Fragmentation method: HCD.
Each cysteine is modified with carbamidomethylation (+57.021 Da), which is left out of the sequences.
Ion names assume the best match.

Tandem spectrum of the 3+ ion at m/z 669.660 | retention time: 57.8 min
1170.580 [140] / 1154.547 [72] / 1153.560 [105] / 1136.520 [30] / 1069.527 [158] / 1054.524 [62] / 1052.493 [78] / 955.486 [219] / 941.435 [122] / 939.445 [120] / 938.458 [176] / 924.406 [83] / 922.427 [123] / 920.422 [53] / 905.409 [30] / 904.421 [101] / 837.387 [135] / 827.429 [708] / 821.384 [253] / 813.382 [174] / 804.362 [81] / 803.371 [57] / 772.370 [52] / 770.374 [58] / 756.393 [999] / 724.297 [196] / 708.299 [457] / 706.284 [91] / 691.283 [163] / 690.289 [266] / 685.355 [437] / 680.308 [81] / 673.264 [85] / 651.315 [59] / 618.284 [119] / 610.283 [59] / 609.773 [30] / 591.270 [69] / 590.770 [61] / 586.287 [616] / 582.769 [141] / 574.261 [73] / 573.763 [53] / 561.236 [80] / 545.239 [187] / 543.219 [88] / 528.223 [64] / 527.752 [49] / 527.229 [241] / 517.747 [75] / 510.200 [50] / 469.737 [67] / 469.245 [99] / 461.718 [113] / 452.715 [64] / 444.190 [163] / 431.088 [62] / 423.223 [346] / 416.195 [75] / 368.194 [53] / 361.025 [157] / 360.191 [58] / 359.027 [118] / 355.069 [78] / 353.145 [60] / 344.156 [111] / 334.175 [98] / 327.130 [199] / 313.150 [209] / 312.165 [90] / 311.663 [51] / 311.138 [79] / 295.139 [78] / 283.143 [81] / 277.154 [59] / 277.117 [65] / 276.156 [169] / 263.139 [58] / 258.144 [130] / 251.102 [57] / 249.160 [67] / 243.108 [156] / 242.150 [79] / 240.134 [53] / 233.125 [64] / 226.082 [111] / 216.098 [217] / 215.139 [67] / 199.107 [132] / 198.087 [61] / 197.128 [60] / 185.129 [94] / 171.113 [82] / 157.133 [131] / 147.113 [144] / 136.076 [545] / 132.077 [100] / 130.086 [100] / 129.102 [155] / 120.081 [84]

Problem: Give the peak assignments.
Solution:
147.113: y1 +K
276.156: y2 +E
423.223: y3 +F
586.287: y4 +Y
685.355: y5 +V
756.393: y6 +A
827.429: y7 +A
955.486: y8 +Q
1069.527: y9 +N
1170.580: y10 +T
199.107: b2 +PT
313.150: b3 +N
561.236: b5 +M[+15.9949]T
724.297: b6 +Y
837.387: b7 +I
129.102: y1-H2O
130.086: y1-NH3
258.144: y2-H2O
334.175: y5-H2O^2+
938.458: y8-NH3
469.245: y8-H2O^2+
469.737: y8-NH3^2+
1153.560: y10-NH3
295.139: b3-H2O
543.219: b5-H2O
706.284: b6-H2O
920.422: b8-H2O
171.113: a2
197.128: internal-IT-H2O
198.087: internal-TN-H2O
215.139: internal-IT
216.098: internal-TN
242.150: internal-AAV
243.108: internal-NQ
249.160: internal-YI-CO
263.139: internal-VY
277.117: internal-FE
277.154: internal-YI
283.143: internal-YF-CO
311.138: internal-YF
344.156: internal-TNQ
120.081: immonium F
136.076: immonium Y

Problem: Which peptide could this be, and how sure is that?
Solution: PTNM[+15.9949]TYITNQAAVYFEK (90%)

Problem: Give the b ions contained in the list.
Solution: b2, b3, b5, b6 and b7.